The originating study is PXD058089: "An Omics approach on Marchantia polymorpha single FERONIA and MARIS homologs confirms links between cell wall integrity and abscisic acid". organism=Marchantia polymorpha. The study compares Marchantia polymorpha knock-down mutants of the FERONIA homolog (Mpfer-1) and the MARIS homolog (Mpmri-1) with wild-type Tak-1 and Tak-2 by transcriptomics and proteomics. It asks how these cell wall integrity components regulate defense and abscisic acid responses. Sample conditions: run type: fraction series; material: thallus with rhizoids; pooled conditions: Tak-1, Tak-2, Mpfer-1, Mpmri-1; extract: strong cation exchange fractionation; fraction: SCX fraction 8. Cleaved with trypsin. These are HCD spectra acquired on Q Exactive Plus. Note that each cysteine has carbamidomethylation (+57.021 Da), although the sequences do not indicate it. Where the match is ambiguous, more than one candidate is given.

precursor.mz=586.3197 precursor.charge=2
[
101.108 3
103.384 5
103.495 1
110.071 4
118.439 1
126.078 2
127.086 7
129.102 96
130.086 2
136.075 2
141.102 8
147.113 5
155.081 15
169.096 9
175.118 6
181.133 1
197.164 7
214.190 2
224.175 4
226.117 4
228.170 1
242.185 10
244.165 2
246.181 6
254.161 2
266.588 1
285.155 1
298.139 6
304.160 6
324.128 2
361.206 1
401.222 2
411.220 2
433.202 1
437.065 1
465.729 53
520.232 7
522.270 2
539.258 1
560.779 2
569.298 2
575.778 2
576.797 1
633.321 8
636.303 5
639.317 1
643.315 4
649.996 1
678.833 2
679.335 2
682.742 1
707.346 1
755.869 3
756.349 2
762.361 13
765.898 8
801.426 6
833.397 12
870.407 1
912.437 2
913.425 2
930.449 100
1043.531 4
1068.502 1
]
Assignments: 175.118 y1 +R; 304.160 y2 +E; 433.202 y3 +E; 520.232 y4 +S; 633.321 y5 +L; 762.361 y6 +E; 833.397 y7 +A; 930.449 y8 +P; 465.729 y8(2+); 1043.531 y9 +I; 522.270 y9(2+); 242.185 b2 +KI; 912.437 y8-H2O; 913.425 y8-NH3; 224.175 b2-H2O; 101.108 a1; 214.190 a2; 141.102 int(PA-CO); 169.096 int(PA); 298.139 int(PAE); 411.220 int(IPAE)
First choice: KIPAELSEER, probability 99%
Modified residues: none; Elemental formula: C50H86N14O18; Monoisotopic mass: 1170.6245 Da; Share of listed intensity explained: 54%; Bonds covered: 9 of 9; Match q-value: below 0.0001; Neutral mass: 1170.625 Da